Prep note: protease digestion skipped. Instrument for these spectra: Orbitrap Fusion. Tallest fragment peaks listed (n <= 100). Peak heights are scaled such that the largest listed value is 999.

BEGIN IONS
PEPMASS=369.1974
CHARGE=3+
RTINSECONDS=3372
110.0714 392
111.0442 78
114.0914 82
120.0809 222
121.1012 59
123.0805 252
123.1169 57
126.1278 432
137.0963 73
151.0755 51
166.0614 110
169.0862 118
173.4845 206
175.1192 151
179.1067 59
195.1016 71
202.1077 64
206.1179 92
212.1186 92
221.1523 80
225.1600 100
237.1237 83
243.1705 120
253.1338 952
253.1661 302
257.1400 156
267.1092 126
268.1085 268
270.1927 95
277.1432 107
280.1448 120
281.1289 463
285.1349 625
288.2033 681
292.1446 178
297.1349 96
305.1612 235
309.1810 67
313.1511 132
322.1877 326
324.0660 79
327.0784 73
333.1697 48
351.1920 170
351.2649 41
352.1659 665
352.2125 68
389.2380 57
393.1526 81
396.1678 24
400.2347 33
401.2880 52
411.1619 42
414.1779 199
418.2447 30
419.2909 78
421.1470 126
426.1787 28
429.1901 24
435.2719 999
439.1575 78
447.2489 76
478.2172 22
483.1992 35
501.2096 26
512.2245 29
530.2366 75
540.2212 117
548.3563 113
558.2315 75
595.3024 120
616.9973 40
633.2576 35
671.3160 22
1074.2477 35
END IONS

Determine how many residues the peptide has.
Peptide length = 9 residues.

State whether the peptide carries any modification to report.
None.

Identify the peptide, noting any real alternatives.
1. FHESGLLRF (confident)

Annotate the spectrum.
110.07 immonium H; 120.08 immonium F; 257.14 a2; 285.13 b2; 305.16 y2-NH3; 322.19 y2; 396.17 b3-H2O; 411.16 internal HESG; 414.18 b3; 418.24 y3-NH3; 435.27 y3; 483.20 b4-H2O; 501.21 b4; 530.24 a5; 540.22 b5-H2O; 548.36 y4; 558.23 b5; 671.32 b6

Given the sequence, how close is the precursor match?
Compared with the calculated m/z (369.1978), the error amounts to -1.1 ppm.

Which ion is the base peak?
For m/z 435.2719, the assignment is y3: the last 3 residues (LRF), charge 1+.

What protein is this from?
Beta-sarcoglycan (SGCB, Q16585), residues 102 to 110.